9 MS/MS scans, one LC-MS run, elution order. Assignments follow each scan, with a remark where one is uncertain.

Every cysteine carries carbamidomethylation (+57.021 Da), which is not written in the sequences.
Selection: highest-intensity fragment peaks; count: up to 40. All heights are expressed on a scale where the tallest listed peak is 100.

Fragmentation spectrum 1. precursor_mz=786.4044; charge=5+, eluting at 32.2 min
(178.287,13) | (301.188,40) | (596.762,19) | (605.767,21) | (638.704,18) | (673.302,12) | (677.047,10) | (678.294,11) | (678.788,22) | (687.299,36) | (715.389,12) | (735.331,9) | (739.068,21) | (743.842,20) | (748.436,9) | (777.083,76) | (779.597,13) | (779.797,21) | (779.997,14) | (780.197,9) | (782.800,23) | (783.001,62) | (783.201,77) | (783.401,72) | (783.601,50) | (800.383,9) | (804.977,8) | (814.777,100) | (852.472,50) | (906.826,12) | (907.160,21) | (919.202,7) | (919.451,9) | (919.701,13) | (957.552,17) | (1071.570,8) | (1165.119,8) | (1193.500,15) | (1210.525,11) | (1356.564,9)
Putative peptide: QGQWHVSDASNYLLNADDPAHIALRPSATSLAQVPGK
ID confidence: 90%
Lower-ranked matches: none found
Fragment assignments:
(178.287,13) (unknown) | (301.188,40) (y(3)) | (596.762,19) (b(11)-H2O++) | (605.767,21) (b(11)++) | (638.704,18) (y(19)+++) | (673.302,12) (unknown) | (677.047,10) (y(20)+++) | (678.294,11) (b(12)-H2O++) | (678.788,22) (b(12)-NH3++) | (687.299,36) (b(12)++) | (715.389,12) (y(21)+++) | (735.331,9) (b(13)-NH3++) | (739.068,21) (y(22)+++) | (743.842,20) (b(13)++) | (748.436,9) (y(15)++) | (777.083,76) (y(23)+++) | (779.597,13) (unknown) | (779.797,21) (unknown) | (779.997,14) (unknown) | (780.197,9) (unknown) | (782.800,23) (p-H2O^5) | (783.001,62) (p-NH3^5) | (783.201,77) (p-NH3^5 isotope) | (783.401,72) (p-NH3^5 2nd isotope) | (783.601,50) (p-NH3^5 3rd isotope) | (800.383,9) (b(14)++) | (804.977,8) (y(16)++) | (814.777,100) (y(24)+++) | (852.472,50) (y(25)+++) | (906.826,12) (y(26)+++) | (907.160,21) (y(26)+++ isotope) | (919.202,7) (unknown) | (919.451,9) (unknown) | (919.701,13) (unknown) | (957.552,17) (y(19)++) | (1071.570,8) (unknown) | (1165.119,8) (y(23)++) | (1193.500,15) (b(11)-NH3) | (1210.525,11) (b(11)) | (1356.564,9) (b(12)-NH3)

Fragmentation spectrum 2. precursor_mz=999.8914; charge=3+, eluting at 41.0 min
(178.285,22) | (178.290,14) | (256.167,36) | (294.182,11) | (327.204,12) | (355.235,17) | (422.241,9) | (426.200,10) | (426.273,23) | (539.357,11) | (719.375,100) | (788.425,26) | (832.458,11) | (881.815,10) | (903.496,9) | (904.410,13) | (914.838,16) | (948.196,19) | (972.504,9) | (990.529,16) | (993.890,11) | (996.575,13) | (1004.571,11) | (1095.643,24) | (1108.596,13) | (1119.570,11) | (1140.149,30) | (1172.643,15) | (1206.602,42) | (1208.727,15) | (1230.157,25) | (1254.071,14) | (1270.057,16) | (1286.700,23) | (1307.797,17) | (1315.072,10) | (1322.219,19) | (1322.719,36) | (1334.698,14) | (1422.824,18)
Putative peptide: GVVVAIDKDVVLVDAGLKSESAIPAEQFK
ID confidence: 99%
Lower-ranked matches: none found
Fragment assignments:
(178.285,22) (unknown) | (178.290,14) (unknown) | (256.167,36) (b(3)) | (294.182,11) (y(2)) | (327.204,12) (unknown) | (355.235,17) (b(4)) | (422.241,9) (y(3)) | (426.200,10) (PAEQ internal) | (426.273,23) (b(5)) | (539.357,11) (b(6)) | (719.375,100) (y(6)) | (788.425,26) (y(15)++) | (832.458,11) (y(7)) | (881.815,10) (unknown) | (903.496,9) (y(8)) | (904.410,13) (unknown) | (914.838,16) (y(26)+++) | (948.196,19) (unknown) | (972.504,9) (unknown) | (990.529,16) (y(9)) | (993.890,11) (p-H2O+++) | (996.575,13) (b(10)) | (1004.571,11) (b(20)++) | (1095.643,24) (b(11)) | (1108.596,13) (y(21)++) | (1119.570,11) (y(10)) | (1140.149,30) (b(23)++) | (1172.643,15) (y(22)++) | (1206.602,42) (y(11)) | (1208.727,15) (b(12)) | (1230.157,25) (y(23)++) | (1254.071,14) (unknown) | (1270.057,16) (unknown) | (1286.700,23) (y(24)++) | (1307.797,17) (b(13)) | (1315.072,10) (unknown) | (1322.219,19) (y(25)++) | (1322.719,36) (y(25)++ isotope) | (1334.698,14) (y(12)) | (1422.824,18) (b(14))

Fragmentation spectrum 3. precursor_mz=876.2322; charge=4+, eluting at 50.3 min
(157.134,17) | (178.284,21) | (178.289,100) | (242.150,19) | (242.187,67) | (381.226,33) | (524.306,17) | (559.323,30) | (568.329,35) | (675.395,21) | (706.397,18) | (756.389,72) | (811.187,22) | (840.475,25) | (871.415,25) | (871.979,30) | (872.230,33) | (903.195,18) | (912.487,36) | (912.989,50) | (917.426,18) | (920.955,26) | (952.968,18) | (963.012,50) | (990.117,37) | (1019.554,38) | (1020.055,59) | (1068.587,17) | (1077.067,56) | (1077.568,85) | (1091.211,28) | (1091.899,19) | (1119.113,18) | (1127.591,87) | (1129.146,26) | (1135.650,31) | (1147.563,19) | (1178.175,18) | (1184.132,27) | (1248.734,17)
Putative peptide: LQLIHASSLTALTDITPRPQVVYLDPMFPHK
ID confidence: 90%
Lower-ranked matches: none found
Fragment assignments:
(157.134,17) (unknown) | (178.284,21) (unknown) | (178.289,100) (unknown) | (242.150,19) (b(2)) | (242.187,67) (unknown) | (381.226,33) (y(3)) | (524.306,17) (unknown) | (559.323,30) (b(11)-H2O++) | (568.329,35) (b(11)++) | (675.395,21) (b(13)++) | (706.397,18) (unknown) | (756.389,72) (y(6)) | (811.187,22) (unknown) | (840.475,25) (unknown) | (871.415,25) (y(7)) | (871.979,30) (p-NH3++++) | (872.230,33) (p-NH3++++ isotope) | (903.195,18) (unknown) | (912.487,36) (y(15)++) | (912.989,50) (y(15)++ isotope) | (917.426,18) (unknown) | (920.955,26) (unknown) | (952.968,18) (unknown) | (963.012,50) (y(16)++) | (990.117,37) (unknown) | (1019.554,38) (y(17)++) | (1020.055,59) (y(17)++ isotope) | (1068.587,17) (unknown) | (1077.067,56) (y(18)++) | (1077.568,85) (y(18)++ isotope) | (1091.211,28) (unknown) | (1091.899,19) (unknown) | (1119.113,18) (unknown) | (1127.591,87) (y(19)++) | (1129.146,26) (unknown) | (1135.650,31) (b(11)) | (1147.563,19) (y(9)) | (1178.175,18) (b(22)++) | (1184.132,27) (y(20)++) | (1248.734,17) (b(12))

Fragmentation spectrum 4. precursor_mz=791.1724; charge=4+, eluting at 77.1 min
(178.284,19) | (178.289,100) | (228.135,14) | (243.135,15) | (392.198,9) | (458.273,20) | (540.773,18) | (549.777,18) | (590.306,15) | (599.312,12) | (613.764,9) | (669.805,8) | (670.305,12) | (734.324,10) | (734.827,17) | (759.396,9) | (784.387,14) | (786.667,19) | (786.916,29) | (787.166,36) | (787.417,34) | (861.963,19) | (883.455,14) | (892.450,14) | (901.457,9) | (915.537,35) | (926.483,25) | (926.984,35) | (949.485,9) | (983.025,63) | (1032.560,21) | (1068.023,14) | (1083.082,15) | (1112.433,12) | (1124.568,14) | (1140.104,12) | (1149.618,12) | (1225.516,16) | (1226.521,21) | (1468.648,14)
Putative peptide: VQENIEAVNTVLEEIDAHEIPTLLVMNK
ID confidence: 90%
Lower-ranked matches: none found
Fragment assignments:
(178.284,19) (unknown) | (178.289,100) (unknown) | (228.135,14) (b(2)) | (243.135,15) (unknown) | (392.198,9) (y(3)) | (458.273,20) (y(8)++) | (540.773,18) (unknown) | (549.777,18) (unknown) | (590.306,15) (unknown) | (599.312,12) (unknown) | (613.764,9) (unknown) | (669.805,8) (unknown) | (670.305,12) (unknown) | (734.324,10) (unknown) | (734.827,17) (unknown) | (759.396,9) (unknown) | (784.387,14) (b(7)) | (786.667,19) (p-H2O++++) | (786.916,29) (p-NH3++++) | (787.166,36) (p-NH3++++ isotope) | (787.417,34) (p-NH3++++ 2nd isotope) | (861.963,19) (y(15)++) | (883.455,14) (b(8)) | (892.450,14) (unknown) | (901.457,9) (unknown) | (915.537,35) (y(8)) | (926.483,25) (y(16)++) | (926.984,35) (y(16)++ isotope) | (949.485,9) (unknown) | (983.025,63) (y(17)++) | (1032.560,21) (y(18)++) | (1068.023,14) (unknown) | (1083.082,15) (y(19)++) | (1112.433,12) (unknown) | (1124.568,14) (unknown) | (1140.104,12) (y(20)++) | (1149.618,12) (unknown) | (1225.516,16) (unknown) | (1226.521,21) (unknown) | (1468.648,14) (unknown)

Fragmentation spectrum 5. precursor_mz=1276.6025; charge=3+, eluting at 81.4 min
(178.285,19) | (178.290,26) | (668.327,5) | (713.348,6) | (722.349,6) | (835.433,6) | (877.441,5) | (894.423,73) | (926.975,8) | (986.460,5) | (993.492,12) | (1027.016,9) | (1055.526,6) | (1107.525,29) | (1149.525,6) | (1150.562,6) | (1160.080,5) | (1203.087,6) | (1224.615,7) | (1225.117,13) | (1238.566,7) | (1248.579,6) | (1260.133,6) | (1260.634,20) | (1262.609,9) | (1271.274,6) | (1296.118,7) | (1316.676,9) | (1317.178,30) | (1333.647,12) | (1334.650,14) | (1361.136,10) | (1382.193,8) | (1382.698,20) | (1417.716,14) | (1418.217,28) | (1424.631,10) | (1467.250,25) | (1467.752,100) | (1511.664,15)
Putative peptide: FSHSEGLDLYLAPDSEILETVSGEMPWYDSNGLR
ID confidence: 60%
Lower-ranked matches: none found
Fragment assignments:
(178.285,19) (unknown) | (178.290,26) (unknown) | (668.327,5) (unknown) | (713.348,6) (unknown) | (722.349,6) (unknown) | (835.433,6) (unknown) | (877.441,5) (unknown) | (894.423,73) (unknown) | (926.975,8) (unknown) | (986.460,5) (b(9)) | (993.492,12) (unknown) | (1027.016,9) (unknown) | (1055.526,6) (unknown) | (1107.525,29) (y(9)) | (1149.525,6) (b(10)) | (1150.562,6) (unknown) | (1160.080,5) (unknown) | (1203.087,6) (unknown) | (1224.615,7) (unknown) | (1225.117,13) (unknown) | (1238.566,7) (y(10)) | (1248.579,6) (unknown) | (1260.133,6) (unknown) | (1260.634,20) (unknown) | (1262.609,9) (b(11)) | (1271.274,6) (unknown) | (1296.118,7) (unknown) | (1316.676,9) (unknown) | (1317.178,30) (unknown) | (1333.647,12) (b(12)) | (1334.650,14) (b(12) isotope) | (1361.136,10) (b(25)++) | (1382.193,8) (unknown) | (1382.698,20) (unknown) | (1417.716,14) (unknown) | (1418.217,28) (unknown) | (1424.631,10) (y(12)) | (1467.250,25) (unknown) | (1467.752,100) (unknown) | (1511.664,15) (y(13))

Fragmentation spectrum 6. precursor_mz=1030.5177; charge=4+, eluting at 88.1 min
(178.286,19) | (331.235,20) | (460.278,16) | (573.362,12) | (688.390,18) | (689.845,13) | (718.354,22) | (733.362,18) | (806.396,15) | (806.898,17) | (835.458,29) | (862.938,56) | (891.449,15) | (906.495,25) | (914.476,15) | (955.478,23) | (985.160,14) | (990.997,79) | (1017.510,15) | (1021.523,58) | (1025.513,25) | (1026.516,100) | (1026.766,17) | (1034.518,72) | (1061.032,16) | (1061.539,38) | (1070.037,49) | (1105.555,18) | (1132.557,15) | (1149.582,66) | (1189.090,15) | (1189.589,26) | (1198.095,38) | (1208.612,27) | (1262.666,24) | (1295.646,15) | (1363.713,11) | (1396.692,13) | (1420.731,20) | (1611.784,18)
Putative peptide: DFDAIRPVFFSTSQLGQAAPSFGGTTGTLQDAFDLEALK
ID confidence: 99%
Lower-ranked matches: none found
Fragment assignments:
(178.286,19) (unknown) | (331.235,20) (y(3)) | (460.278,16) (y(4)) | (573.362,12) (y(5)) | (688.390,18) (y(6)) | (689.845,13) (b(12)-H2O++) | (718.354,22) (b(6)) | (733.362,18) (b(13)-H2O++) | (806.396,15) (b(14)++) | (806.898,17) (b(14)++ isotope) | (835.458,29) (y(7)) | (862.938,56) (b(15)++) | (891.449,15) (b(16)++) | (906.495,25) (y(8)) | (914.476,15) (b(8)) | (955.478,23) (b(17)++) | (985.160,14) (unknown) | (990.997,79) (b(18)++) | (1017.510,15) (b(19)-H2O++) | (1021.523,58) (y(9)) | (1025.513,25) (y(20)-H2O++) | (1026.516,100) (b(19)++) | (1026.766,17) (unknown) | (1034.518,72) (y(20)++) | (1061.032,16) (y(21)-H2O++) | (1061.539,38) (b(9)) | (1070.037,49) (y(21)++) | (1105.555,18) (y(22)++) | (1132.557,15) (y(10)-NH3) | (1149.582,66) (y(10)) | (1189.090,15) (y(24)-H2O++) | (1189.589,26) (y(24)-NH3++) | (1198.095,38) (y(24)++) | (1208.612,27) (b(10)) | (1262.666,24) (y(11)) | (1295.646,15) (b(11)) | (1363.713,11) (y(12)) | (1396.692,13) (b(12)) | (1420.731,20) (y(13)) | (1611.784,18) (b(14))

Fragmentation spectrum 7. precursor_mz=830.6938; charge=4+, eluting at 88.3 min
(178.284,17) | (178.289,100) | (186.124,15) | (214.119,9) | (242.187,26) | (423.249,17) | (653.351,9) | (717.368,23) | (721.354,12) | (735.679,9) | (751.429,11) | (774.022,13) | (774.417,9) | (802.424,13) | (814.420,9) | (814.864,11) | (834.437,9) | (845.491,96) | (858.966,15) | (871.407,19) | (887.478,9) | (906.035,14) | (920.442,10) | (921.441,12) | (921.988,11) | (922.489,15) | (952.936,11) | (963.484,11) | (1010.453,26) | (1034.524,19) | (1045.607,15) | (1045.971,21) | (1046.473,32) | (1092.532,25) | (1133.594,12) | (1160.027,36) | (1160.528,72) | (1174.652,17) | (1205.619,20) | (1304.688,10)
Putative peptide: VLEGGEGHDVVLVEIGGTVGDIESLPFLEAIR
ID confidence: 90%
Lower-ranked matches: none found
Fragment assignments:
(178.284,17) (unknown) | (178.289,100) (unknown) | (186.124,15) (unknown) | (214.119,9) (unknown) | (242.187,26) (unknown) | (423.249,17) (y(7)++) | (653.351,9) (unknown) | (717.368,23) (b(14)++) | (721.354,12) (unknown) | (735.679,9) (unknown) | (751.429,11) (unknown) | (774.022,13) (unknown) | (774.417,9) (unknown) | (802.424,13) (b(16)++) | (814.420,9) (unknown) | (814.864,11) (unknown) | (834.437,9) (unknown) | (845.491,96) (y(7)) | (858.966,15) (y(16)++) | (871.407,19) (unknown) | (887.478,9) (y(17)++) | (906.035,14) (unknown) | (920.442,10) (unknown) | (921.441,12) (unknown) | (921.988,11) (b(19)-H2O++) | (922.489,15) (b(19)-H2O++ isotope) | (952.936,11) (unknown) | (963.484,11) (unknown) | (1010.453,26) (unknown) | (1034.524,19) (unknown) | (1045.607,15) (y(9)) | (1045.971,21) (unknown) | (1046.473,32) (unknown) | (1092.532,25) (b(11)) | (1133.594,12) (unknown) | (1160.027,36) (unknown) | (1160.528,72) (unknown) | (1174.652,17) (y(10)) | (1205.619,20) (b(12)) | (1304.688,10) (b(13))

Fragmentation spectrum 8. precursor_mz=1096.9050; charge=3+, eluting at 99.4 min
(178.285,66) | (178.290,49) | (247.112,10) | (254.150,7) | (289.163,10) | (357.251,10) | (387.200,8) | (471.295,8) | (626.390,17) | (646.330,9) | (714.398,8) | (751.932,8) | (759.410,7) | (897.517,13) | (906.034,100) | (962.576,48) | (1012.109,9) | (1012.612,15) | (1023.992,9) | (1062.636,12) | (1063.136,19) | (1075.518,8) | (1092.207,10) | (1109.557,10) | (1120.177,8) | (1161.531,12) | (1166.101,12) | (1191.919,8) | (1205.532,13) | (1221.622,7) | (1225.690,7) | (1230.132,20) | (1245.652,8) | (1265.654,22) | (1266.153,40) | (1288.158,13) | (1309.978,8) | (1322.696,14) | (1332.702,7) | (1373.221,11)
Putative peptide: LTGLCTLAQLDEALATADVLVM(ox)LVDHSQFK
ID confidence: 60%
Lower-ranked matches: none found
Fragment assignments:
(178.285,66) (unknown) | (178.290,49) (unknown) | (247.112,10) (unknown) | (254.150,7) (b(3)-H2O) | (289.163,10) (unknown) | (357.251,10) (unknown) | (387.200,8) (unknown) | (471.295,8) (unknown) | (626.390,17) (unknown) | (646.330,9) (b(6)) | (714.398,8) (unknown) | (751.932,8) (unknown) | (759.410,7) (b(7)) | (897.517,13) (unknown) | (906.034,100) (unknown) | (962.576,48) (unknown) | (1012.109,9) (unknown) | (1012.612,15) (unknown) | (1023.992,9) (unknown) | (1062.636,12) (unknown) | (1063.136,19) (unknown) | (1075.518,8) (unknown) | (1092.207,10) (unknown) | (1109.557,10) (y(20)++) | (1120.177,8) (unknown) | (1161.531,12) (unknown) | (1166.101,12) (y(21)++) | (1191.919,8) (unknown) | (1205.532,13) (unknown) | (1221.622,7) (y(22)-NH3++) | (1225.690,7) (unknown) | (1230.132,20) (y(22)++) | (1245.652,8) (unknown) | (1265.654,22) (y(23)++) | (1266.153,40) (y(23)++ isotope) | (1288.158,13) (unknown) | (1309.978,8) (unknown) | (1322.696,14) (unknown) | (1332.702,7) (y(11)) | (1373.221,11) (unknown)

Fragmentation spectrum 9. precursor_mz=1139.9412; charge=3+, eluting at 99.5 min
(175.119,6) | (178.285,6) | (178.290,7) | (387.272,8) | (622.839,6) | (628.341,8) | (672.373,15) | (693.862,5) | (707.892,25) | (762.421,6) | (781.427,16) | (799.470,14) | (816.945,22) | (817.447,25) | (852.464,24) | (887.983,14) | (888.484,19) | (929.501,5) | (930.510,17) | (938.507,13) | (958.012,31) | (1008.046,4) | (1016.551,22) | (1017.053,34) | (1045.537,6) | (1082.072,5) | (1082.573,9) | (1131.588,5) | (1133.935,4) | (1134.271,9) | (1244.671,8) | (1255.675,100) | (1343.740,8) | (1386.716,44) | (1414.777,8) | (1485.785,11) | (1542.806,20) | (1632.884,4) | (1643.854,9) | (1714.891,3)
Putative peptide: FPIGISFPAGSGLVAFAAATGVMPLDMPESVLVR
ID confidence: 60%
Lower-ranked matches: PFIGISFPAGSGLVAFAAATGVMPLDMPESVLVR [40%]
Fragment assignments for the leading candidate:
(175.119,6) (y(1)) | (178.285,6) (unknown) | (178.290,7) (unknown) | (387.272,8) (y(3)) | (622.839,6) (unknown) | (628.341,8) (y(11)++) | (672.373,15) (unknown) | (693.862,5) (y(12)++) | (707.892,25) (unknown) | (762.421,6) (b(7)) | (781.427,16) (unknown) | (799.470,14) (y(7)) | (816.945,22) (unknown) | (817.447,25) (unknown) | (852.464,24) (unknown) | (887.983,14) (unknown) | (888.484,19) (unknown) | (929.501,5) (unknown) | (930.510,17) (b(9)) | (938.507,13) (unknown) | (958.012,31) (unknown) | (1008.046,4) (unknown) | (1016.551,22) (unknown) | (1017.053,34) (unknown) | (1045.537,6) (y(9)) | (1082.072,5) (unknown) | (1082.573,9) (unknown) | (1131.588,5) (b(12)) | (1133.935,4) (p-H2O+++) | (1134.271,9) (p-NH3+++) | (1244.671,8) (b(13)) | (1255.675,100) (y(11)) | (1343.740,8) (b(14)) | (1386.716,44) (y(12)) | (1414.777,8) (b(15)) | (1485.785,11) (y(13)) | (1542.806,20) (y(14)) | (1632.884,4) (b(17)) | (1643.854,9) (y(15)) | (1714.891,3) (y(16))

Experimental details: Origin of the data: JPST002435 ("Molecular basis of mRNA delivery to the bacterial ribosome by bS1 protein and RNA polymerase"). Sample organism: Escherichia coli. Experimental condition: fraction: peptide SEC fraction 5. The protein sample was treated with trypsin for digestion. MS/MS on Orbitrap Fusion Lumos, fragmentation by HCD.